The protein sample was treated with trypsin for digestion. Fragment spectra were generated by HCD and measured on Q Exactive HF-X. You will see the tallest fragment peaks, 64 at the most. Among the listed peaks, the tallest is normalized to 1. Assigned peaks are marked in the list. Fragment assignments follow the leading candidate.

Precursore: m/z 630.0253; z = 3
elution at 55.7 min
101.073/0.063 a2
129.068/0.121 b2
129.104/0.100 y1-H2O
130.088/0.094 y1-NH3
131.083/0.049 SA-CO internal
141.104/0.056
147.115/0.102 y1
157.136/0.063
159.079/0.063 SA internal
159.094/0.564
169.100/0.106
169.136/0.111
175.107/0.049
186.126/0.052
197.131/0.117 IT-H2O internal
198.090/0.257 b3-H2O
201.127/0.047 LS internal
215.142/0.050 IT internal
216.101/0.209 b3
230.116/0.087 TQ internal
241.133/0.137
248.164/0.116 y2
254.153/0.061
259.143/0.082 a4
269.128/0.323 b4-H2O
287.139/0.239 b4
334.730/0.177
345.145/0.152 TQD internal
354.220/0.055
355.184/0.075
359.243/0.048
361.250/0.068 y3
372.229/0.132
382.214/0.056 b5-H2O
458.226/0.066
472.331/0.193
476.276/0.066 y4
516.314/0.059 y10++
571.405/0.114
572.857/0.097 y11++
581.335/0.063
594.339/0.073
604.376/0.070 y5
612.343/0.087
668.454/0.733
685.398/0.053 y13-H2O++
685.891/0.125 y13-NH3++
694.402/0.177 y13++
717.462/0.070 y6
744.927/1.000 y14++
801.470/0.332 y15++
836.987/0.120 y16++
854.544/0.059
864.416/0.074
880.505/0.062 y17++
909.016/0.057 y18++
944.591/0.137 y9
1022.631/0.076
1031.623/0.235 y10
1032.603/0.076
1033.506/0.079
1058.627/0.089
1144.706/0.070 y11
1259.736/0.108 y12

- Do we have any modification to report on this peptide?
  No, none.

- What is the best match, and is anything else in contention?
  AGSAITQDLSGGLLKDITK
ID confidence: very strong

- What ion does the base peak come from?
  It is y14++ at m/z 744.927: the last 14 residues (TQDLSGGLLKDITK), charge 2+.

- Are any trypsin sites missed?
  1, after K15.

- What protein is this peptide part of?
  PTS mannose/fructose/sorbose transporter family subunit IID (KII88_09050, A0AB35G1J2, Leuconostoc gelidum), residues 165 to 183; number of other genes with the same peptide: 2.

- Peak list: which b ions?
  b2, b3 and b4.